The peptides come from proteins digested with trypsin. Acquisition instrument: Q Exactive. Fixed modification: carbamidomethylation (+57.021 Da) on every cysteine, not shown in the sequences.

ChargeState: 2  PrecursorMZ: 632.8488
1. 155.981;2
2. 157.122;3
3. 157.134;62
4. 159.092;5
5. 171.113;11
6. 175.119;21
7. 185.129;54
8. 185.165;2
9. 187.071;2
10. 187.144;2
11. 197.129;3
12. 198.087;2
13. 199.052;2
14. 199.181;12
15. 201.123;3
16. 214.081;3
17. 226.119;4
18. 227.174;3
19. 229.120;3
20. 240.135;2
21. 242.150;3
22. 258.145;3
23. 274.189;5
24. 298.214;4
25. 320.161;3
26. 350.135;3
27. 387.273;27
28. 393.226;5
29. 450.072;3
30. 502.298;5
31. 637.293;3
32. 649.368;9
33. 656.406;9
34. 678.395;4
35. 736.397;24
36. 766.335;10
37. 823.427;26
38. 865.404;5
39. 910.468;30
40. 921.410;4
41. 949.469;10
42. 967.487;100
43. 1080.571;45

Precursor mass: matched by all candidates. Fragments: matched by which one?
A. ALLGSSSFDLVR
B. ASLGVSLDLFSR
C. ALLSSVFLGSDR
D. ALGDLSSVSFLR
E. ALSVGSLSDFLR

It is A, ALLGSSSFDLVR. Ion types: b and y; matched: 12 for A, 1 for B, 5 for C, 4 for D and 3 for E.

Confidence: 99%
Marked peaks:
- 967.487: y9
- 157.134: a2
- 185.129: b2
- 1080.571: y10
- 910.468: y8
- 387.273: y3
- 823.427: y7
- 736.397: y6
- 175.119: y1
- 199.181: int. LL-CO
- 171.113: int. LG
- 949.469: y9-H2O
- 649.368: y5
- 502.298: y4
- 274.189: y2
- 298.214: b3
- 227.174: int. LL
- 350.135: int. SFD
- 229.120: int. DL
- 258.145: int. LGS
- 201.123: int. DL-CO
- 240.135: int. LGS-H2O